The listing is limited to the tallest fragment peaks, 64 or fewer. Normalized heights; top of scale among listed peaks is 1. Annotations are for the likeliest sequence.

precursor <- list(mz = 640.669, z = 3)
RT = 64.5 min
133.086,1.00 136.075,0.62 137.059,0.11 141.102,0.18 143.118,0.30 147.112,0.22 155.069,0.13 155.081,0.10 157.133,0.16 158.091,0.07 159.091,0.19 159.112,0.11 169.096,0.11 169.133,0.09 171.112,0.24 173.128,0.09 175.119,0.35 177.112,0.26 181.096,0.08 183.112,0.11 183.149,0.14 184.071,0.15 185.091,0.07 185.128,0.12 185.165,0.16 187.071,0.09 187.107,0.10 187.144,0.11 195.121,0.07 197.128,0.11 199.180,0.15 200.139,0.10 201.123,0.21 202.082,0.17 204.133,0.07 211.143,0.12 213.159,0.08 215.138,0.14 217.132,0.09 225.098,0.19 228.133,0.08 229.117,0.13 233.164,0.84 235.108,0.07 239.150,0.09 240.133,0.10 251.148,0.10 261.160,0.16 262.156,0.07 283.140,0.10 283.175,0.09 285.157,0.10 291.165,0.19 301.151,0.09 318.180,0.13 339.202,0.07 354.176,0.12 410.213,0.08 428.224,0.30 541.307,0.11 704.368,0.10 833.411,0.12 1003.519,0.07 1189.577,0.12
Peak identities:
y1 147.11
y2 204.13
y3 291.17
y4 428.22
y5 541.31
y6 704.37
y7 833.41
y9 1003.52
y11 1189.58
b2 261.16
b3 318.18
y2-NH3 187.11
y4-H2O 410.21
a2 233.16
internal-NSV-H2O 283.14
internal-GLN 285.16
internal-NSV 301.15
imm Y 136.08
Best hit: FIGLNSVADAVEYLHSGK
Estimated confidence: almost certain, 99%
Modifications: none
Formula: C87H134N22O27
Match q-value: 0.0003
Precursor neutral mass: 1918.985 Da
Order not shown by the fragments: F1-I2, L4-V7, A8-D9, A10-V11

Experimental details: Protease: trypsin. Fragmentation = HCD.